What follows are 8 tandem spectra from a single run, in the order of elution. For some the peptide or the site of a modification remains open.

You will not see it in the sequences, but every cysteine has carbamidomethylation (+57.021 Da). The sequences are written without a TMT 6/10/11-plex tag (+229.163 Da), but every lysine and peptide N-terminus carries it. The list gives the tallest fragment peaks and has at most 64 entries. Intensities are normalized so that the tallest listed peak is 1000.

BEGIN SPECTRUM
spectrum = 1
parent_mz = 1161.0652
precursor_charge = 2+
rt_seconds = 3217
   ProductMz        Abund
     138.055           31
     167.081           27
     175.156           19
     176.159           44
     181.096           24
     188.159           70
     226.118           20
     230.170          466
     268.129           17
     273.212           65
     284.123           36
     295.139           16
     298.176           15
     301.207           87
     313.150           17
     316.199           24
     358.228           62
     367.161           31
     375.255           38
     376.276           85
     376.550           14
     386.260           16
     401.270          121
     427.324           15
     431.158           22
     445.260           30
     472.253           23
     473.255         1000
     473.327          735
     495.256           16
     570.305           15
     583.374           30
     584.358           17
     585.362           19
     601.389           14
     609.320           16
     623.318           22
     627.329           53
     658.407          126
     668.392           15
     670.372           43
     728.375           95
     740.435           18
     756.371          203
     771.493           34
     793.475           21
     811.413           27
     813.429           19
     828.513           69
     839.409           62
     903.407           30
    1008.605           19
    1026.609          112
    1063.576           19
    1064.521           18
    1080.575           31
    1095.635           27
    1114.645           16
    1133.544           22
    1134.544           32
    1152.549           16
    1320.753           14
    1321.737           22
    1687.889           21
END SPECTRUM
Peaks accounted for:
m/z 376.276: y1
m/z 473.327: y2
m/z 601.389: y3
m/z 658.407: y4
m/z 771.493: y5
m/z 828.513: y6
m/z 1026.609: y8
m/z 301.207: b1
m/z 358.228: b2
m/z 473.255: b3
m/z 570.305: b4
m/z 627.329: b5
m/z 756.371: b6
m/z 903.407: b7
m/z 583.374: y3-H2O
m/z 584.358: y3-NH3
m/z 1008.605: y8-H2O
m/z 1095.635: y9-H3PO4
m/z 1320.753: y11-H3PO4
m/z 609.320: b5-H2O
m/z 839.409: b7-CH4SO
m/z 1064.521: b9-CH4SO
m/z 273.212: a1
m/z 445.260: a3
m/z 728.375: a6
m/z 1152.549: parent-NH3²⁺
m/z 226.118: PQ internal
m/z 284.123: PGE internal
m/z 431.158: PGEM(+15.99) internal
m/z 230.170: cleaved tag
Interpretation: AGDPGEM(+15.99)PQS(+79.97)PTGLGQPK
Match confidence: 99%
Error: -0.8 ppm
Bonds covered: 14 of 17
Observed mass: 2320.116 Da

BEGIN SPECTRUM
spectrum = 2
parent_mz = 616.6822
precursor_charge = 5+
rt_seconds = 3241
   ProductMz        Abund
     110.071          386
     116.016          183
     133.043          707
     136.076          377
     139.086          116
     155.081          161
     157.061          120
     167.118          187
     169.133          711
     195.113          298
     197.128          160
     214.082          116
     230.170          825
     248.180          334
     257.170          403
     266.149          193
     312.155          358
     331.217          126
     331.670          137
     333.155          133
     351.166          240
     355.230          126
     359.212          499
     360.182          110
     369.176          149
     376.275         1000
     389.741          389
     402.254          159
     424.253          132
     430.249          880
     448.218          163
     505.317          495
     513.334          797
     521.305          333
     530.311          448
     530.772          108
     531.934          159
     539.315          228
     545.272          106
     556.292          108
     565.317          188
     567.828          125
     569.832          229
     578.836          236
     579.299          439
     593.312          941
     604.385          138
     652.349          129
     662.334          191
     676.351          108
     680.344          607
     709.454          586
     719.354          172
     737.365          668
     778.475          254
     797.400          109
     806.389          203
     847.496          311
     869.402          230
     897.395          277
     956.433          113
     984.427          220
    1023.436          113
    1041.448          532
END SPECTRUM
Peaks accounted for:
m/z 376.275: y1
m/z 513.334: y2
m/z 257.170: y2²⁺
m/z 709.454: y4
m/z 355.230: y4²⁺
m/z 530.772: y7²⁺
m/z 579.299: y8²⁺
m/z 676.351: y10²⁺
m/z 359.212: b1
m/z 430.249: b2
m/z 593.312: b3
m/z 680.344: b4
m/z 737.365: b5
m/z 897.395: b6
m/z 984.427: b7
m/z 1041.448: b8
m/z 778.475: y5-H3PO4
m/z 389.741: y5-H3PO4²⁺
m/z 530.311: y8-H3PO4²⁺
m/z 578.836: y9-H3PO4²⁺
m/z 662.334: b4-H2O
m/z 719.354: b5-H2O
m/z 1023.436: b8-H2O
m/z 331.217: a1
m/z 402.254: a2
m/z 565.317: a3
m/z 652.349: a4
m/z 869.402: a6
m/z 956.433: a7
m/z 155.081: GP internal
m/z 167.118: PP-CO internal
m/z 169.133: PV-CO internal
m/z 195.113: PP internal
m/z 197.128: PV internal
m/z 312.155: PVD internal
m/z 369.176: GPVD internal
m/z 110.071: imm(H)
m/z 133.043: imm(C(cam))
m/z 136.076: imm(Y)
m/z 230.170: cleaved tag
Interpretation: EAYSGCSGPVDSECPPPPSS(+79.97)PVHK
Match confidence: 99%
Error: -4.0 ppm
Bonds covered: 14 of 23
Observed mass: 3078.375 Da

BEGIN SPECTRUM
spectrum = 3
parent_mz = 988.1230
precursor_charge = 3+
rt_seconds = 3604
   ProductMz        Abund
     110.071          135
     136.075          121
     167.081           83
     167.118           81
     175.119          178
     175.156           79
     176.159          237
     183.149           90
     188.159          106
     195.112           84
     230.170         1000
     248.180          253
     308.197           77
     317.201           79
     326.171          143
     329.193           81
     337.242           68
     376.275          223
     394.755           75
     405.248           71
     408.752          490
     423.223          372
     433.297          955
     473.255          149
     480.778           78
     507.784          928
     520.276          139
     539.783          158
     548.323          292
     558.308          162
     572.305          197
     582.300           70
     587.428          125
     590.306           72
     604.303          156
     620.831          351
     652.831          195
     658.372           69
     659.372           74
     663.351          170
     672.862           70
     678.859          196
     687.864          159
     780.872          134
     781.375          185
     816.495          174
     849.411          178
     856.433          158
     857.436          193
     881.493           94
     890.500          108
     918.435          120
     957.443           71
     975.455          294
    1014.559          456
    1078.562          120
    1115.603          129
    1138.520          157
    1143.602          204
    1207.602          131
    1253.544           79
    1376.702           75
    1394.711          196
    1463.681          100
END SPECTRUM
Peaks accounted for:
m/z 376.275: y1
m/z 433.297: y2
m/z 548.323: y3
m/z 663.351: y4
m/z 849.411: y6
m/z 587.428: b1
m/z 816.495: b3
m/z 408.752: b3²⁺
m/z 1078.562: b5
m/z 539.783: b5²⁺
m/z 1207.602: b6
m/z 604.303: b6²⁺
m/z 652.831: b7²⁺
m/z 918.435: y7-H3PO4
m/z 975.455: y8-H3PO4
m/z 1138.520: y9-H3PO4
m/z 1253.544: y10-H3PO4
m/z 1463.681: y12-H3PO4
m/z 780.872: y13-H3PO4²⁺
m/z 1014.559: b5-CH4SO
m/z 1143.602: b6-CH4SO
m/z 308.197: PPL internal
m/z 326.171: PLD internal
m/z 405.248: PPPL internal
m/z 423.223: PPLD internal
m/z 520.276: PPPLD internal
m/z 136.075: imm(Y)
m/z 230.170: cleaved tag
m/z 781.375: y13-H3PO4²⁺ isotope
Interpretation: KNDM(+15.99)DEPPPLDYGS(+79.97)GEDDGK
Match confidence: 99%
Error: -3.0 ppm
Bonds covered: 10 of 19
Observed mass: 2961.347 Da

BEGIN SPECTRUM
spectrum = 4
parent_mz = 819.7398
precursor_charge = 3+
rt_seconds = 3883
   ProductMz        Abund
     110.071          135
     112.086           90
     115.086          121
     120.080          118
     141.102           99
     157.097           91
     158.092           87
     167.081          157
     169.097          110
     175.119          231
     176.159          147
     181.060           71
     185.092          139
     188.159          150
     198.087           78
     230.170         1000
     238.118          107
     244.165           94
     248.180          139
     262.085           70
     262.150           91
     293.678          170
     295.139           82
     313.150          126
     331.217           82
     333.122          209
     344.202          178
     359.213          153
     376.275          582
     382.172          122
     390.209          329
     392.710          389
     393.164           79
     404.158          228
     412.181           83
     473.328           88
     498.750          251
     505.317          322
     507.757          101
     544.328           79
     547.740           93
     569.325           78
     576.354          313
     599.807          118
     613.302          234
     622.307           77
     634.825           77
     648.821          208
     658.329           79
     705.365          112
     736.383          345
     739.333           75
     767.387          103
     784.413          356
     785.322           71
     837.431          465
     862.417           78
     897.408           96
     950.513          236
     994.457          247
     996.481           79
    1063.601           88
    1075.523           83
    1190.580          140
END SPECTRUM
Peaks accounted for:
m/z 376.275: y1
m/z 505.317: y2
m/z 576.354: y3
m/z 736.383: y4
m/z 837.431: y5
m/z 950.513: y6
m/z 1063.601: y7
m/z 359.213: b1
m/z 293.678: b3²⁺
m/z 547.740: b7²⁺
m/z 569.325: b3-NH3
m/z 784.413: b5-H3PO4
m/z 392.710: b5-H3PO4²⁺
m/z 498.750: b7-H3PO4²⁺
m/z 613.302: b9-H3PO4²⁺
m/z 648.821: b10-H3PO4²⁺
m/z 705.365: b11-H3PO4²⁺
m/z 331.217: a1
m/z 262.085: TC internal
m/z 333.122: TCA internal
m/z 112.086: imm(R-NH3)
m/z 230.170: cleaved tag
Interpretation: EARES(+79.97)PDTQALLTCAEK
Match confidence: 99%
Error: -2.0 ppm
Bonds covered: 10 of 16
Observed mass: 2456.198 Da

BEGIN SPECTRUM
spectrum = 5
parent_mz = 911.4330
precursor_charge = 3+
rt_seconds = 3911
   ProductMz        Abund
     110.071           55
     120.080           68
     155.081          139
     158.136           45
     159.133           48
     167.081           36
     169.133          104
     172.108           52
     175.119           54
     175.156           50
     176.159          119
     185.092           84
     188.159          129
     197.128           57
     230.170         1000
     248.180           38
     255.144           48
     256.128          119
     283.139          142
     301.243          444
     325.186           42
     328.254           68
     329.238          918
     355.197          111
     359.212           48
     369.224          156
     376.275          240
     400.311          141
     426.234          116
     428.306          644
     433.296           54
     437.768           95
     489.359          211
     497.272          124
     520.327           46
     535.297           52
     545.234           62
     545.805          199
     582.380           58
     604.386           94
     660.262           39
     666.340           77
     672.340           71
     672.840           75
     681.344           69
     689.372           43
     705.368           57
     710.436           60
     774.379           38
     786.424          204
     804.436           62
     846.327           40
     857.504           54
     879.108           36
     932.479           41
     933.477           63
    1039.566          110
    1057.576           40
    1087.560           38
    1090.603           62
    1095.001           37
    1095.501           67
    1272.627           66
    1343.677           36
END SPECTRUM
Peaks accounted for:
m/z 376.275: y1
m/z 489.359: y2
m/z 604.386: y3
m/z 437.768: y5²⁺
m/z 1090.603: y7
m/z 545.805: y7²⁺
m/z 329.238: b1
m/z 428.306: b2
m/z 582.380: b4
m/z 710.436: b5
m/z 857.504: b6
m/z 1087.560: b8
m/z 681.344: y10-H3PO4²⁺
m/z 774.379: y12-H3PO4²⁺
m/z 301.243: a1
m/z 400.311: a2
m/z 155.081: PG internal
m/z 169.133: VP-CO internal
m/z 197.128: VP internal
m/z 283.139: PGQ internal
m/z 545.234: PGQFD internal
m/z 660.262: PGQFDD internal
m/z 120.080: imm(F)
m/z 230.170: cleaved tag
Interpretation: VVPGQFDDADS(+79.97)SDSENRDLK
Match confidence: 60%
Other contenders: VVPGQFDDADSS(+79.97)DSENRDLK (40%)
Observed mass: 2731.277 Da

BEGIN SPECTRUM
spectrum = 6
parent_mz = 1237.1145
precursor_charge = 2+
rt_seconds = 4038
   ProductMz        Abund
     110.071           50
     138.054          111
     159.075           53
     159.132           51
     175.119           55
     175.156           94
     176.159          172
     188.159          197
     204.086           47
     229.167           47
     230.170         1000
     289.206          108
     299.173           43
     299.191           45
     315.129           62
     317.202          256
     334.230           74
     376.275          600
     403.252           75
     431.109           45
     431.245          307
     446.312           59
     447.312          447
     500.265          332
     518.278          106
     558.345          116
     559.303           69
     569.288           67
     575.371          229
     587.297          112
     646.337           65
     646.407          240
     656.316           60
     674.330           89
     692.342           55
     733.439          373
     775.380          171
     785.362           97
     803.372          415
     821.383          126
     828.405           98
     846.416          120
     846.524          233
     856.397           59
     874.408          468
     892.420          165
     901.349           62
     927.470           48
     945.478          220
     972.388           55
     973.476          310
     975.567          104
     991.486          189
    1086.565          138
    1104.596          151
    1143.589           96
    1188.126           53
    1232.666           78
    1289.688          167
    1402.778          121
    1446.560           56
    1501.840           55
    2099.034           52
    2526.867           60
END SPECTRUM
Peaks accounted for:
m/z 376.275: y1
m/z 447.312: y2
m/z 575.371: y3
m/z 646.407: y4
m/z 733.439: y5
m/z 846.524: y6
m/z 975.567: y7
m/z 1232.666: y9
m/z 1289.688: y10
m/z 1402.778: y11
m/z 1501.840: y12
m/z 317.202: b1
m/z 431.245: b2
m/z 518.278: b3
m/z 901.349: b6
m/z 972.388: b7
m/z 558.345: y3-NH3
m/z 500.265: b3-H2O
m/z 587.297: b4-H3PO4
m/z 674.330: b5-H3PO4
m/z 803.372: b6-H3PO4
m/z 874.408: b7-H3PO4
m/z 973.476: b8-H3PO4
m/z 1086.565: b9-H3PO4
m/z 1143.589: b10-H3PO4
m/z 289.206: a1
m/z 403.252: a2
m/z 1188.126: parent-H3PO4²⁺
m/z 159.075: SA internal
m/z 299.173: LGQ internal
m/z 315.129: GQE internal
m/z 230.170: cleaved tag
Interpretation: SNSS(+79.97)SEAVLGQEELSAQAK
Match confidence: 55%
Other contenders: SNSSS(+79.97)EAVLGQEELSAQAK (35%); SNS(+79.97)SSEAVLGQEELSAQAK (10%)
Observed mass: 2472.214 Da

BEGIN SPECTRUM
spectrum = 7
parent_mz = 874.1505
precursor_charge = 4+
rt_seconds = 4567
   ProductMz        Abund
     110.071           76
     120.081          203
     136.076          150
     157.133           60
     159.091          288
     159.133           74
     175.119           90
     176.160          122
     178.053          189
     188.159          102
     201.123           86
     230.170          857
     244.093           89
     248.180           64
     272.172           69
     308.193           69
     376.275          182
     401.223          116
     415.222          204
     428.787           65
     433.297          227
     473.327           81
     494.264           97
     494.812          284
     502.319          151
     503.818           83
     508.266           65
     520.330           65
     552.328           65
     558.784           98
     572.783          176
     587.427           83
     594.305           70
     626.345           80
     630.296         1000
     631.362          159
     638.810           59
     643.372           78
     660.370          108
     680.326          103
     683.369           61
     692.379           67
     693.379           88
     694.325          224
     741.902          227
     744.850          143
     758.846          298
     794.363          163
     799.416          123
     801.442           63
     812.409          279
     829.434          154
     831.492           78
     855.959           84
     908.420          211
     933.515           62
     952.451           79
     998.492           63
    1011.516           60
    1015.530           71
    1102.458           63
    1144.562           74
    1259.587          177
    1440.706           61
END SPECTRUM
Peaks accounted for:
m/z 376.275: y1
m/z 433.297: y2
m/z 643.372: b4
m/z 829.434: b6
m/z 415.222: b6²⁺
m/z 508.266: b7²⁺
m/z 1144.562: b8
m/z 572.783: b8²⁺
m/z 1259.587: b9
m/z 630.296: b9²⁺
m/z 694.325: b10²⁺
m/z 758.846: b11²⁺
m/z 794.363: b12²⁺
m/z 908.420: b14²⁺
m/z 502.319: y3-H3PO4
m/z 631.362: y4-H3PO4
m/z 494.812: y5-H3PO4²⁺
m/z 552.328: y6-H3PO4²⁺
m/z 626.345: b4-NH3
m/z 683.369: b5-NH3
m/z 812.409: b6-NH3
m/z 998.492: b7-NH3
m/z 801.442: a6
m/z 244.093: DQ internal
m/z 120.081: imm(F)
m/z 136.076: imm(Y)
m/z 159.091: imm(W)
m/z 230.170: cleaved tag
Interpretation: GRAEGEWEDQEALDYFS(+79.97)DKES(+79.97)GK
Match confidence: 50%
Other contenders: GRAEGEWEDQEALDY(+79.97)FSDKES(+79.97)GK (40%); GRAEGEWEDQEALDY(+79.97)FS(+79.97)DKESGK (5%)
Observed mass: 3492.573 Da

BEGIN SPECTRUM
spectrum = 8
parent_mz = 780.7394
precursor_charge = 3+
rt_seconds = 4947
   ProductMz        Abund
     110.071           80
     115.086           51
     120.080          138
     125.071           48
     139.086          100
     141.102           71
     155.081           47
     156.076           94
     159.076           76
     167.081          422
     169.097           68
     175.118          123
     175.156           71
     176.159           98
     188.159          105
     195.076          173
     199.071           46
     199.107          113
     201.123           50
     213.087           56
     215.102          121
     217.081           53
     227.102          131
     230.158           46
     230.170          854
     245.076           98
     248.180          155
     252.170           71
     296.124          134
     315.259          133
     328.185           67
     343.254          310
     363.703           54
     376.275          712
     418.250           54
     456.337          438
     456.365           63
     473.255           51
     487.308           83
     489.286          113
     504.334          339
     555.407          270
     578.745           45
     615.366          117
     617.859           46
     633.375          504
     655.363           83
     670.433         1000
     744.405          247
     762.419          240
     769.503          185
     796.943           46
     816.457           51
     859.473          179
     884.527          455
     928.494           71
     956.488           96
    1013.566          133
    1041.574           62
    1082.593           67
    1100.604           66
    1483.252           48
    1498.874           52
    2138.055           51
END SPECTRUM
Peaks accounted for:
m/z 376.275: y1
m/z 504.334: y2
m/z 633.375: y3
m/z 762.419: y4
m/z 859.473: y5
m/z 343.254: b1
m/z 456.337: b2
m/z 555.407: b3
m/z 670.433: b4
m/z 769.503: b5
m/z 884.527: b6
m/z 1013.566: b7
m/z 1100.604: b8
m/z 487.308: y2-NH3
m/z 615.366: y3-H2O
m/z 744.405: y4-H2O
m/z 928.494: y6-H3PO4
m/z 1041.574: y7-H3PO4
m/z 1082.593: b8-H2O
m/z 315.259: a1
m/z 199.071: ES-H2O internal
m/z 199.107: PE-CO internal
m/z 215.102: VD internal
m/z 217.081: ES internal
m/z 227.102: PE internal
m/z 245.076: DE internal
m/z 328.185: LVD internal
m/z 230.170: cleaved tag
Interpretation: LLVDVDESTLS(+79.97)PEEQK
Match confidence: 98%
Error: +2.1 ppm
Bonds covered: 13 of 15
Observed mass: 2339.196 Da

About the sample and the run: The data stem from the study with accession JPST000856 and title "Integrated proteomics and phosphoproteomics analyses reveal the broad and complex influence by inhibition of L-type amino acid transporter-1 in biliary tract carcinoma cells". Origin (species): Homo sapiens. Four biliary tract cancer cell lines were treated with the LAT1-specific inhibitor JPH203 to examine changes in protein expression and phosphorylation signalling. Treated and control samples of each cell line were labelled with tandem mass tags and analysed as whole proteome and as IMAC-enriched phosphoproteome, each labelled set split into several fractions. Sample conditions: strain: KKU-100; material: biliary tract cancer cells; extract: IMAC phosphopeptide enrichment. Cleavage enzyme: trypsin. Instrument: Q Exactive.